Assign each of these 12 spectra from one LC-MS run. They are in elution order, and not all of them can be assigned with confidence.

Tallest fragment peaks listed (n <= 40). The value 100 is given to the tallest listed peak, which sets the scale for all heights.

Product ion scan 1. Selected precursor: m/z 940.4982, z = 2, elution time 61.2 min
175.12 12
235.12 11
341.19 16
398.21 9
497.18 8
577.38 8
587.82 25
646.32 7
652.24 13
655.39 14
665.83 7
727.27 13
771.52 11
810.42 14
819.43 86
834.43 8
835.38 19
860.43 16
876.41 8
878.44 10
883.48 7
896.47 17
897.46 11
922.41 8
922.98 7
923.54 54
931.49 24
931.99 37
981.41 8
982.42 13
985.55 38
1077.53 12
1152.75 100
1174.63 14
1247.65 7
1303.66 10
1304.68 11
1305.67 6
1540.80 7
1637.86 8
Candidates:
1. NKPHVNIGTIGH(cam)VDHGK, probability 20%
2. NKPHVNIGTIGHVDH(cam)GK, probability 10%
3. none of these, probability 70%
Marked peaks (first sequence):
341.19: y3
1077.53: y10
1304.68: y12
1540.80: y14
1637.86: y15
819.43: y15 2+
883.48: y16 2+
810.42: y15-H2O 2+
931.49: parent-H2O 2+
931.99: parent-NH3 2+
1305.67: y12 M+1

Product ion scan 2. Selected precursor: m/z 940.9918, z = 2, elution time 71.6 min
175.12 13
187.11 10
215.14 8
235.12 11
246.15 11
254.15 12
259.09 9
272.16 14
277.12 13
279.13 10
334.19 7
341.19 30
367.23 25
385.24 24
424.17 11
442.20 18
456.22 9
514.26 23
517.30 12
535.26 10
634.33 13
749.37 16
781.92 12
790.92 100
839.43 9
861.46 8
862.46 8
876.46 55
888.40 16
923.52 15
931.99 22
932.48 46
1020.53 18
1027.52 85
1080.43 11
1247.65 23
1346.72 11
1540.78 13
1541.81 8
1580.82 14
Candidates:
1. NK(cm)PHVNIGTIGHVDHGK, probability 75%
2. none of these, probability 25%
Marked peaks:
341.19: y3
456.22: y4
749.37: y7
1020.53: y10
1247.65: y12
1346.72: y13
1580.82: y15
790.92: y15 2+
535.26: b4
634.33: b5
861.46: b7
1540.78: b14
839.43: b15 2+
187.11: y2-NH3
781.92: y15-H2O 2+
931.99: parent-H2O 2+
932.48: parent-NH3 2+
215.14: internal TI
235.12: internal PH
254.15: internal IGT-H2O
272.16: internal IGT
334.19: internal PHV
385.24: internal IGTI
862.46: b7 M+1
1541.81: b14 M+1

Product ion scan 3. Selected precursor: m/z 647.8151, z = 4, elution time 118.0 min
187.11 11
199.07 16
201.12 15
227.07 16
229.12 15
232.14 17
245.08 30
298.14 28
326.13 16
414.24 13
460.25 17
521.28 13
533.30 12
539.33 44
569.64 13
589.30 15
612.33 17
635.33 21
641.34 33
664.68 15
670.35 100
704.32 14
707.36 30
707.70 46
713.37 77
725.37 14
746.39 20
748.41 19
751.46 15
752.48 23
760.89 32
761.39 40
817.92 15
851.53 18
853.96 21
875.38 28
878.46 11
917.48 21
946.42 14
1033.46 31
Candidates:
1. ANPISDSN(deam)AIAQVGTISAGNDEEVGR at M+2, probability 45%
2. AN(deam)PISDSNAIAQVGTISAGNDEEVGR at M+2, probability 35%
3. ANPISDSNAIAQ(deam)VGTISAGNDEEVGR at M+2, probability 10%
Marked peaks (first sequence):
232.14: y2
460.25: y4
589.30: y5
704.32: y6
875.38: y8
946.42: y9
1033.46: y10

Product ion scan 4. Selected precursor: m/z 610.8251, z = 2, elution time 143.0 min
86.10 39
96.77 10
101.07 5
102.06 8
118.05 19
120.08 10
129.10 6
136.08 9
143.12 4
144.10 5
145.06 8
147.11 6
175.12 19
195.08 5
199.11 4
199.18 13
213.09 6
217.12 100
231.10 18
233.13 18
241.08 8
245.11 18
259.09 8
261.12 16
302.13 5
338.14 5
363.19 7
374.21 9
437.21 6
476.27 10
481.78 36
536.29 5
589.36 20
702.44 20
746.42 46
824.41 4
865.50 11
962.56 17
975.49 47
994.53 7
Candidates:
1. EEPYILLTDK, probability 99%
Share of listed intensity explained: 41%; Bonds covered: 7 of 9; Termini: one end was not made by the enzyme
Marked peaks:
147.11: y1
363.19: y3
476.27: y4
589.36: y5
702.44: y6
865.50: y7
962.56: y8
481.78: y8 2+
259.09: b2
129.10: y1-H2O
245.11: y2-NH3
241.08: b2-H2O
338.14: b3-H2O
102.06: a1
231.10: a2
374.21: internal PYI
86.10: imm. L/I
136.08: imm. Y

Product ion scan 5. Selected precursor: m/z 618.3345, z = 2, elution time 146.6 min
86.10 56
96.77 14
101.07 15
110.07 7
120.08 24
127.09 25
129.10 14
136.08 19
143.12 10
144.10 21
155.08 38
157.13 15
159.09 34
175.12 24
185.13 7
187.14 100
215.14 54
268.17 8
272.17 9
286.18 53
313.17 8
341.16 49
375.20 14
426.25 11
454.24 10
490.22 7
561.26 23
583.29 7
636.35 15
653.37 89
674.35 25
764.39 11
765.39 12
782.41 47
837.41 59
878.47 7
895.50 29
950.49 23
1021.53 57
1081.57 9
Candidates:
1. GPWLEPLRGPN, probability 75%
2. none of these, probability 25%
Marked peaks:
653.37: y6
782.41: y7
895.50: y8
1081.57: y9
155.08: b2
341.16: b3
454.24: b4
583.29: b5
636.35: y6-NH3
765.39: y7-NH3
878.47: y8-NH3
127.09: a2
313.17: a3
426.25: a4
86.10: imm. L/I
159.09: imm. W

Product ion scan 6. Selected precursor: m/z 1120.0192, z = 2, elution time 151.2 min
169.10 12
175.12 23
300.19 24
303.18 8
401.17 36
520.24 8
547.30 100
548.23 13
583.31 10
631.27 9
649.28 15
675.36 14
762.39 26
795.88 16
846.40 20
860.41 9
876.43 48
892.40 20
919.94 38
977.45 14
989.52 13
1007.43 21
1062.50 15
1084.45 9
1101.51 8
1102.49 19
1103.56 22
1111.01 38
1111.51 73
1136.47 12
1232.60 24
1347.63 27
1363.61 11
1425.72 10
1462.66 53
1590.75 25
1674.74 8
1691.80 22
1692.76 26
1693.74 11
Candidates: unassigned

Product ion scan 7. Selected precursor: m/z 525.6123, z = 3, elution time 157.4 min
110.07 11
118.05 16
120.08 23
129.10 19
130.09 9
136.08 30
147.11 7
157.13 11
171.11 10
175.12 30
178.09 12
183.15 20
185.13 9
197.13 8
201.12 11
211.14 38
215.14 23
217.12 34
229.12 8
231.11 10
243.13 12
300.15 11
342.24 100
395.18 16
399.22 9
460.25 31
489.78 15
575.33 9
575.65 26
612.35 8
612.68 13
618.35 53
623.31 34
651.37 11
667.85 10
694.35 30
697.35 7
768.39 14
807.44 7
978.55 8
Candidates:
1. INEPTAAALAYGLDR, probability 90%
Share of listed intensity explained: 24%; Bonds covered: 6 of 14; Termini: one end was not made by the enzyme
Marked peaks:
175.12: y1
460.25: y4
623.31: y5
694.35: y6
807.44: y7
697.35: b7
768.39: b8
136.08: imm. Y

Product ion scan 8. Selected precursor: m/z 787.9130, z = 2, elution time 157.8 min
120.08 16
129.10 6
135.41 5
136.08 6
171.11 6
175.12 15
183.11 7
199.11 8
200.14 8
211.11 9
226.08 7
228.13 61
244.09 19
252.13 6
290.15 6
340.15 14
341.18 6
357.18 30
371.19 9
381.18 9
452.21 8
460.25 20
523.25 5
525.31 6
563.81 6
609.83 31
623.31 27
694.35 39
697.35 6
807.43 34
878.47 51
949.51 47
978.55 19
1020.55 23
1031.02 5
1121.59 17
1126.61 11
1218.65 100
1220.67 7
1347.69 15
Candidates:
1. INEPTAAALAYGLDR, probability 99%
Share of listed intensity explained: 84%; Bonds covered: 12 of 14; Termini: one end was not made by the enzyme
Marked peaks:
175.12: y1
290.15: y2
460.25: y4
623.31: y5
694.35: y6
807.43: y7
878.47: y8
949.51: y9
1020.55: y10
1121.59: y11
1218.65: y12
609.83: y12 2+
1347.69: y13
228.13: b2
357.18: b3
697.35: b7
211.11: b2-NH3
340.15: b3-NH3
200.14: a2
171.11: internal GL
199.11: internal PT
226.08: internal NE-H2O
244.09: internal NE
341.18: internal PTAA
525.31: internal PTAAAL
136.08: imm. Y

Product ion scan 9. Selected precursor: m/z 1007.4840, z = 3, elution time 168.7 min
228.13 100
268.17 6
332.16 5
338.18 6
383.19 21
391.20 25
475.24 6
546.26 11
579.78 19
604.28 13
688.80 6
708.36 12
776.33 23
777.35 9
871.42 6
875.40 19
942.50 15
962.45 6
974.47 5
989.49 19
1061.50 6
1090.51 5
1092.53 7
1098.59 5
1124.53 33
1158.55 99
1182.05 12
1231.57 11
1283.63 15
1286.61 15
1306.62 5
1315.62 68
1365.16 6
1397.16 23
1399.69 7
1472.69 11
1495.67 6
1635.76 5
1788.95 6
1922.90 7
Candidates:
1. (cam)-GIYPAVDPLDSTSTM(ox)LQPSVVGDEHYR, probability 75%
2. none of these, probability 25%
Marked peaks:
338.18: y2
475.24: y3
604.28: y4
776.33: y6
875.40: y7
974.47: y8
1061.50: y9
1158.55: y10
579.78: y10 2+
1399.69: y12
1922.90: y17
1124.53: y20 2+
1182.05: y21 2+
1231.57: y22 2+
1315.62: y24 2+
1397.16: y25 2+
228.13: b2
391.20: b3
1092.53: y20-CH4SO 2+
1283.63: y24-CH4SO 2+
1306.62: y24-H2O 2+
1365.16: y25-CH4SO 2+
268.17: internal PAV
332.16: internal YPA
383.19: internal PAVD
777.35: y6 M+1

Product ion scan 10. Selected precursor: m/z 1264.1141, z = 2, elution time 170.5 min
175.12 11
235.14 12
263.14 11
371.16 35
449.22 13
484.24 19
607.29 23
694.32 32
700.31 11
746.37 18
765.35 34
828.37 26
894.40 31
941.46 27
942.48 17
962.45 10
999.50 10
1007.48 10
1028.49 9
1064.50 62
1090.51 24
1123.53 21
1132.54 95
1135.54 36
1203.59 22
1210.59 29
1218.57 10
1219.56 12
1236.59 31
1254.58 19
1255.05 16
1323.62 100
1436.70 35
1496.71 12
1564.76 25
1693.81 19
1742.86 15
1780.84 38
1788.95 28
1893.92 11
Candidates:
1. VYPAADLSEQISTAGKEASGTGNMK at M+2, probability 70%
2. VYPAADLSEQ(deam)ISTAGKEASGTGNMK at M+1, probability 20%
Marked peaks (first sequence):
449.22: y4
607.29: y6
694.32: y7
765.35: y8
894.40: y9
263.14: b2
1132.54: y12-H2O
1123.53: y23-NH3 2+
1742.86: b17-H2O
235.14: a2

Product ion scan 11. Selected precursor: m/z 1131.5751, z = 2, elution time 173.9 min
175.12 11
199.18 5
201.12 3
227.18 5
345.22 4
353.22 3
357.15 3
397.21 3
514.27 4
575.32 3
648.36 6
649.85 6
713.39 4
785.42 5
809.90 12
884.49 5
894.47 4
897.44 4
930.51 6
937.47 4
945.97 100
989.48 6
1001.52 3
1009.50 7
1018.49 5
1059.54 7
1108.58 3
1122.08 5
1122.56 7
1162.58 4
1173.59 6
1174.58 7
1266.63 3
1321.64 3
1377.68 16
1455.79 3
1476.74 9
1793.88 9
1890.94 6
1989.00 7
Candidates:
1. LIGSPPGYVGFNEGGQLTEAVR at M+1, probability 90%
Share of listed intensity explained: 71%; Bonds covered: 12 of 21
Marked peaks:
175.12: y1
345.22: y3
575.32: y5
930.51: y9
1059.54: y10
1173.59: y11
1377.68: y13
1476.74: y14
1793.88: y17
897.44: y17 2+
1890.94: y18
945.97: y18 2+
989.48: y19 2+
227.18: b2
785.42: b8
884.49: b9
353.22: b4-H2O
199.18: a2
1122.08: parent-H2O 2+
514.27: internal PPGYV
1174.58: y11 M+1

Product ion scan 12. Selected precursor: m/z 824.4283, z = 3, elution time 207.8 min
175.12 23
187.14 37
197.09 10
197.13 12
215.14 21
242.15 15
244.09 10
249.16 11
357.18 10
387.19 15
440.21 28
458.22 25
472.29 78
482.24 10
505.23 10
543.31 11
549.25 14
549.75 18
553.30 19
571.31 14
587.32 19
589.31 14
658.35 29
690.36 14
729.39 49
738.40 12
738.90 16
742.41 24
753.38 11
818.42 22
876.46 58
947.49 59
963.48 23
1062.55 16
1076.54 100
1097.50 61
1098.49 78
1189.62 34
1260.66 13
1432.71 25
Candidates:
1. YLGETVTQAVIPVPAYFNDSQR at M+3, probability 60%
2. none of these, probability 40%
Marked peaks:
175.12: y1
505.23: y4
1097.50: y9
549.25: y9 2+
963.48: b9
1062.55: b10
249.16: a2
549.75: y9 2+ M+1
1098.49: y9 M+1

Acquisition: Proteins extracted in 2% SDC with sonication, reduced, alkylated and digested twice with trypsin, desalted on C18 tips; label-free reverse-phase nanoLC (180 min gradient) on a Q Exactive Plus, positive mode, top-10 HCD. Sample details: organism: Synechococcus; treatment: cyanophage infection. Protein cleavage by trypsin. Fragmentation type: HCD.